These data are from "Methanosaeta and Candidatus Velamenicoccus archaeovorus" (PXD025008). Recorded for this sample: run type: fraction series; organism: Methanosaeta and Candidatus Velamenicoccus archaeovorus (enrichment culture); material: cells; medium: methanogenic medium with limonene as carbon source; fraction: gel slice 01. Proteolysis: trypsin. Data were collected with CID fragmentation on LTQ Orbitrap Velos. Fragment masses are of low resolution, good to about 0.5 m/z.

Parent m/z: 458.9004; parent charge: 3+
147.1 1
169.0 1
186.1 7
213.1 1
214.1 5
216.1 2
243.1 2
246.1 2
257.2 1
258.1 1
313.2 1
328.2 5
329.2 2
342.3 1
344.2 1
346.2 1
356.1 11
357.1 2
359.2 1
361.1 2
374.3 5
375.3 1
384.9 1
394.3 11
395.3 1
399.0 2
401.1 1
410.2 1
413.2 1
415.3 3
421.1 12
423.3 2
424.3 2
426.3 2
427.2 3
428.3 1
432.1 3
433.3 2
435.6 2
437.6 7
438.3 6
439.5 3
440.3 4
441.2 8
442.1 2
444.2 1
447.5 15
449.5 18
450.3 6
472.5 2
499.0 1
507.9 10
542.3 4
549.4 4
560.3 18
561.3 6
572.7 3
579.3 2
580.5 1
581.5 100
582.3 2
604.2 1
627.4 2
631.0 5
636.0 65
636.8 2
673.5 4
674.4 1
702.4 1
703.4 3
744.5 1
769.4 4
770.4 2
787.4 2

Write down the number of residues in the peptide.
Residue count: 12.

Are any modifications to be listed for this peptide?
Yes. On the peptide: oxidation on M3 and oxidation on M9.

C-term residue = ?
It is lysine (K).

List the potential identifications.
NVM(ox)ANHLAM(ox)ITK (0.99)

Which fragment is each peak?
y_5 579.3 | y_8++ 472.5 | y_10++ 581.5 | y_11++ 631.0 | y_11+++ 421.1 | b_2 214.1 | b_4 432.1 | a_2 186.1 | b_9++ or y_9++ 507.9 | y_5 13C 580.5

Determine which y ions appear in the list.
y5, y8, y10 and y11.